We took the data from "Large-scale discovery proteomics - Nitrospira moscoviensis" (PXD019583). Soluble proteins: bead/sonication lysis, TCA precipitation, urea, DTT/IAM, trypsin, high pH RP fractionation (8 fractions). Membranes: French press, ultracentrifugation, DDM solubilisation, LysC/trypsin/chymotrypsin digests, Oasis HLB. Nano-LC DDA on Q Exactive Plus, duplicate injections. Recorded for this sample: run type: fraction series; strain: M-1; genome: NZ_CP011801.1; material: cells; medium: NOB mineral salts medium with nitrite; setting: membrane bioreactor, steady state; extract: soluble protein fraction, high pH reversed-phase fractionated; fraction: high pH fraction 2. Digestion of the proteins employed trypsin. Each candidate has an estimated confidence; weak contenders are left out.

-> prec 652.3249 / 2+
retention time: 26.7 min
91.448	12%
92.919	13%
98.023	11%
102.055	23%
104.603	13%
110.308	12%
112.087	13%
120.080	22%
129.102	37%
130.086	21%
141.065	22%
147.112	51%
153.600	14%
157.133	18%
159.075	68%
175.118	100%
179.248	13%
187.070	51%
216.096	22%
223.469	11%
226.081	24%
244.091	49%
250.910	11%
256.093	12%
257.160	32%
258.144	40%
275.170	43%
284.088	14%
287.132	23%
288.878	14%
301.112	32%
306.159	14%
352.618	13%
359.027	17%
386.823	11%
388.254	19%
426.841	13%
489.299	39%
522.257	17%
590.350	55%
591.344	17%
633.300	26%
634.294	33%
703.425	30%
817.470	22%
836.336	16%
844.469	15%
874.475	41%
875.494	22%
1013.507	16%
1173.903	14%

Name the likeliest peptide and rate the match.
GENEGNITTLQK (near certain, 99%)

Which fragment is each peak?
102.055 immonium E; 129.102 y1-18; 130.086 y1-17; 147.112 y1; 159.075 a2; 187.070 b2; 257.160 y2-18; 258.144 y2-17; 275.170 y2; 284.088 b3-17; 301.112 b3; 388.254 y3; 489.299 y4; 590.350 y5; 703.425 y6; 817.470 y7

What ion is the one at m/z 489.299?
It is y4 at m/z 489.299: the last 4 residues (TLQK), charge 1+.